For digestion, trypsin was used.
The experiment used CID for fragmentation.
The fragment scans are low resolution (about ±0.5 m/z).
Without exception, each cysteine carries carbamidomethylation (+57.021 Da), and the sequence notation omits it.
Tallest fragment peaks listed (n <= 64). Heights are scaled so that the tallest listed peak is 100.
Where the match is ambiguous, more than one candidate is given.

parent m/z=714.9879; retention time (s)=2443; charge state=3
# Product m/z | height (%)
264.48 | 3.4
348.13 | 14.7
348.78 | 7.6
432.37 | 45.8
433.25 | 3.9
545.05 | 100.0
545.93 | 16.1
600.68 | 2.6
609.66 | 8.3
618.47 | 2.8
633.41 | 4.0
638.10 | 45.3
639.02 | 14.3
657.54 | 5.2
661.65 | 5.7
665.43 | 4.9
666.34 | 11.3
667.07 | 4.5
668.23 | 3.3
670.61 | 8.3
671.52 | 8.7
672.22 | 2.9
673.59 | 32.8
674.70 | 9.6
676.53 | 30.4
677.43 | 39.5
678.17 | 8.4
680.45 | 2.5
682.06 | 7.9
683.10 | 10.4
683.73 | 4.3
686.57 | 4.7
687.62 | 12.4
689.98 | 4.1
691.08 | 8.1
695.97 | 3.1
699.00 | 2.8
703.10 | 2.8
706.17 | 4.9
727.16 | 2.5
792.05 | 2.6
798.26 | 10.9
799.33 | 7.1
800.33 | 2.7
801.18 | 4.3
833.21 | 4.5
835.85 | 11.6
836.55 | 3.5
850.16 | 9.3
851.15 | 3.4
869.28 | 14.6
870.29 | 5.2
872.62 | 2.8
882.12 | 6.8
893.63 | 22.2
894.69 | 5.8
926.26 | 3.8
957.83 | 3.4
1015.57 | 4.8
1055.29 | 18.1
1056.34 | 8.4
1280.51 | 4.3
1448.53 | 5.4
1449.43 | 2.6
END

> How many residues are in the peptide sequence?
The peptide is 20 residues long.

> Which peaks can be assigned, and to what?
348.13 y6^2, 432.37 y8^2, 545.05 y10^2, 609.66 y11^2, 638.10 y12^2, 673.59 y13^2, 850.16 y16^2, 893.63 y17^2, 1015.57 y19^2, 727.16 b6, 798.26 b7, 869.28 b8, 926.26 b9, 1055.29 b10, 1280.51 b12, 1448.53 b14, 801.18 y16-H3PO4^2, 671.52 y19-H2O^3, 680.45 b13-H2O^2, 677.43 y6-H2O or y19^3, 799.33 b7 13C, 870.29 b8 13C, 1056.34 b10 13C, 1449.43 b14 13C

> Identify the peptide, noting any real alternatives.
[Acetyl]-ADESS[Phospho]DAAGEPQPAPAPVRR
How sure: 0.85
Close rivals: [Acetyl]-ADES[Phospho]SDAAGEPQPAPAPVRR (confidence 0.10)

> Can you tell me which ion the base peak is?
What appears at m/z 545.05 is y10^2, namely the last 10 residues (PQPAPAPVRR), charge 2+.